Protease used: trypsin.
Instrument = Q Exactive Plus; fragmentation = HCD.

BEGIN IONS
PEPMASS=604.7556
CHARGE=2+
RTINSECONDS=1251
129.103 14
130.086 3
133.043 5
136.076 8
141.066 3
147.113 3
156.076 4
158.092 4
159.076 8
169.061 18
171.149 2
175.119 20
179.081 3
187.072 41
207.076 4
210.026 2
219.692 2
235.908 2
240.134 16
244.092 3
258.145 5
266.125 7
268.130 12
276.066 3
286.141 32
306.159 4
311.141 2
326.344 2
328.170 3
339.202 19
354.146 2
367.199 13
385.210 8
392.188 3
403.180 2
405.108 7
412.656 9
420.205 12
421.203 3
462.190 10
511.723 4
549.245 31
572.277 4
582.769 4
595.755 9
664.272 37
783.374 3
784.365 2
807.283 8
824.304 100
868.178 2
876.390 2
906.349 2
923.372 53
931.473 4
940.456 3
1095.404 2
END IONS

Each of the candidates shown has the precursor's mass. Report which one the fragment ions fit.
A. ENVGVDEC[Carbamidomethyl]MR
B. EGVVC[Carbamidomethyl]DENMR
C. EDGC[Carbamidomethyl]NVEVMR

Option B. Count of matched b and y ions: 3 for A, 13 for B and 2 for C.

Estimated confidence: confident, 99%
Peak labels: 133.043 -> C(cam) immonium, 158.092 -> y1-NH3, 159.076 -> a2, 169.061 -> b2-H2O, 175.119 -> y1, 187.072 -> b2, 244.092 -> int EN, 258.145 -> a3, 268.130 -> b3-H2O, 276.066 -> int C[Carbamidomethyl]D, 286.141 -> b3, 306.159 -> y2, 367.199 -> b4-H2O, 385.210 -> b4, 403.180 -> y3-NH3, 405.108 -> int C[Carbamidomethyl]DE, 412.656 -> y6^2, 420.205 -> y3, 462.190 -> y7^2, 511.723 -> y8^2, 549.245 -> y4, 595.755 -> p-H2O^2, 664.272 -> y5, 807.283 -> y6-NH3, 824.304 -> y6, 906.349 -> y7-NH3, 923.372 -> y7